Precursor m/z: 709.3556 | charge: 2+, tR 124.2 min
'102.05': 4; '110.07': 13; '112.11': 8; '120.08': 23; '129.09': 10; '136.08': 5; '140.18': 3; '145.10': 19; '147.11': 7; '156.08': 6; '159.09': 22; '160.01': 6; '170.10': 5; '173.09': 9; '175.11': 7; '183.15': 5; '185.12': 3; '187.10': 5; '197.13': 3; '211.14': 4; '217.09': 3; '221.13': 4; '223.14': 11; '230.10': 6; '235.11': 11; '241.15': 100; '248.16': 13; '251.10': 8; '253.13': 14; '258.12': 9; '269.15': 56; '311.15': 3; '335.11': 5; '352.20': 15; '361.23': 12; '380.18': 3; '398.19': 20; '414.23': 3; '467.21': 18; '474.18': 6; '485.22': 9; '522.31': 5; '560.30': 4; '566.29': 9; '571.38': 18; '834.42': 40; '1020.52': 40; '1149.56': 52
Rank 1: [Delta:H(2)C(2)]-ELESVC[Methylthio]NPIITK (confidence 85%); or something unlisted (confidence 15%)
Calculated mass: 1416.6993 Da
Precursor error: -1.9 ppm
Share of listed intensity explained: 57%
Protein match: Heat shock protein 70 (HPBE_LOCUS9589, A0A183FPM9)
Taxon: Heligmosomoides polygyrus
Residues whose order the peaks leave open: E1-L2, C6-N7, P8-I10, T11-K12
Peak labels:
ion	m/z
y_2	248.16
y_5	571.38
y_7	834.42
y_9	1020.52
y_10	1149.56
b_2	269.15
b_3	398.19
b_4	485.22
b_3-H2O	380.18
b_4-H2O	467.21
a_2	241.15
C[Methylthio]NPI internal	474.18

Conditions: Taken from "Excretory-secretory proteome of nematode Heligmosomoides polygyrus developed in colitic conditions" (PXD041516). The sample originates from Heligmosomoides polygyrus bakeri. Experimental condition: material: excretory-secretory products; time: L4 stage (6 days post infection). Proteolytic enzyme: trypsin. The data come from LTQ Orbitrap Elite.